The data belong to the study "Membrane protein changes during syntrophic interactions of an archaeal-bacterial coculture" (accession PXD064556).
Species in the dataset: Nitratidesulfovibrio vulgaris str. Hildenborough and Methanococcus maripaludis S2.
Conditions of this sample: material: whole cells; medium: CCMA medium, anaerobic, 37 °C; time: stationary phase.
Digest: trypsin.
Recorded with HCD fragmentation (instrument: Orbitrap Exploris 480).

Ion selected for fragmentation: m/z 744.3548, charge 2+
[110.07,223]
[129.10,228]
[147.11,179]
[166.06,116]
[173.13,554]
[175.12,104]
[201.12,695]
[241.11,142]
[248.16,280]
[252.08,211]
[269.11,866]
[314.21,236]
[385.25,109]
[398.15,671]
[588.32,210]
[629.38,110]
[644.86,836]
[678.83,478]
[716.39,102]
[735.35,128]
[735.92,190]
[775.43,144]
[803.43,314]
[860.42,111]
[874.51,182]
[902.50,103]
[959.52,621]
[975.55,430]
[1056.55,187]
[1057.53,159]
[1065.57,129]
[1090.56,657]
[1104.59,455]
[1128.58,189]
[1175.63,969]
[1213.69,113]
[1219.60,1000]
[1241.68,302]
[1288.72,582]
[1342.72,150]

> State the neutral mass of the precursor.
Subtract 1.00728 from the m/z and multiply the result by 2: 1486.695 Da.

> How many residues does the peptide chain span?
Length: 13 residues.

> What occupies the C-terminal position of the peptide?
R (arginine).

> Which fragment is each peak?
1219.60 y11 | 269.11 b2 | 398.15 b3 | 1090.56 y10 | 959.52 y9 | 678.83 y12++ | 803.43 y7 | 110.07 H immonium | 241.11 a2 | 735.35 p-H2O++ | 175.12 y1 | 902.50 y8 | 716.39 y6

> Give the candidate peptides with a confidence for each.
MHEMGVSLEELGR (99%)
Apparently also in the isolation window: TVIAETVEREITK, 2+, precursor 744.92. Ions: 147.11 y1 | 201.12 b2 | 248.16 y2 | 314.21 b3 | 385.25 b4 | 775.43 y6 | 874.51 y7 | 975.55 y8 | 1104.59 y9 | 1175.63 y10 | 1241.68 b11 | 1288.72 y11 | 1342.72 b12